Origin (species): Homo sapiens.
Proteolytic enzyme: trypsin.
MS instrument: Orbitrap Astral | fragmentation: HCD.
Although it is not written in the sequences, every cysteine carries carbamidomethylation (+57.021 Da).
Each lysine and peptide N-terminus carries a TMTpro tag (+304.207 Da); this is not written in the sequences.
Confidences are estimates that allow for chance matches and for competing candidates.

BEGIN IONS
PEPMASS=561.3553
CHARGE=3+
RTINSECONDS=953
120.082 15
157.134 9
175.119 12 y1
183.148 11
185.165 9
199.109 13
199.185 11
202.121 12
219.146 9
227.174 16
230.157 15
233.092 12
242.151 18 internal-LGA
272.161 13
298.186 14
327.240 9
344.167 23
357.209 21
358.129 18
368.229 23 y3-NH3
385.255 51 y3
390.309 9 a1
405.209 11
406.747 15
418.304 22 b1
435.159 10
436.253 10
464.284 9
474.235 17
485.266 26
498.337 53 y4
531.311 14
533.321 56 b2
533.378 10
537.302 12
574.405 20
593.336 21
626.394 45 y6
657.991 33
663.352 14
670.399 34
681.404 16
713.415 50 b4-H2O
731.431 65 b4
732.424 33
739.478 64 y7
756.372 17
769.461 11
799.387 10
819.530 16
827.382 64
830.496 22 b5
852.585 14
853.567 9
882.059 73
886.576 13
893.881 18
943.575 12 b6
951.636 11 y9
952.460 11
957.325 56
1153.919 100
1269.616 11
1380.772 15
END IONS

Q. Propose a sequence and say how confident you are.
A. IDPTVLLGALPLR - 0.99

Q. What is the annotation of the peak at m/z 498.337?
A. m/z 498.337 is identified as y4, representing the last 4 residues (LPLR), charge 1+.

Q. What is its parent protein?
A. Phosphatidylglycerophosphatase and protein-tyrosine phosphatase 1 (PTPMT1, Q8WUK0), residues 41 to 53.

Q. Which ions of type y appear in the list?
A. y1, y3, y4, y6, y7 and y9.

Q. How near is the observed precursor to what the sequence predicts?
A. m/z (calc) = 561.3560; error = -1.3 ppm.